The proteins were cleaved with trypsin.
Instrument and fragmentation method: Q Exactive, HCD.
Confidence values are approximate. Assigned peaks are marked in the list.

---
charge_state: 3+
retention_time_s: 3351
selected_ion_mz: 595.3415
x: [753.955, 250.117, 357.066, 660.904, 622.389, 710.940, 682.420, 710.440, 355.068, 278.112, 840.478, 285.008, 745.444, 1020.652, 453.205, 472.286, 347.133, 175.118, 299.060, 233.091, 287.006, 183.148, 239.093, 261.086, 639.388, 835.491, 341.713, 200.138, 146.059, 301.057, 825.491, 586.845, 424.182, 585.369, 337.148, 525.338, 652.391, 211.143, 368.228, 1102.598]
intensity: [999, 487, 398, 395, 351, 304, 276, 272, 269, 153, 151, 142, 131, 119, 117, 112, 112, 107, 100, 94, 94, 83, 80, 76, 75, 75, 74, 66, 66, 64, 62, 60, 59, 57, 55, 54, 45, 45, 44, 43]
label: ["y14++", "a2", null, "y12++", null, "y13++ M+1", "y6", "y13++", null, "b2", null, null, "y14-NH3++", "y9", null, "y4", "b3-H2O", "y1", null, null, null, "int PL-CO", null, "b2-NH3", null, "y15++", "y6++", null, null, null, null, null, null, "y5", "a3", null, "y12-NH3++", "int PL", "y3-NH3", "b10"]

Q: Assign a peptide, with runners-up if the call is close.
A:
1. NYSVGSRPLKPLSPLR (near certain)

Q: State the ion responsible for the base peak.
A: The ion observed at m/z 753.955 is y14++. It represents the last 14 residues (SVGSRPLKPLSPLR), charge 2+.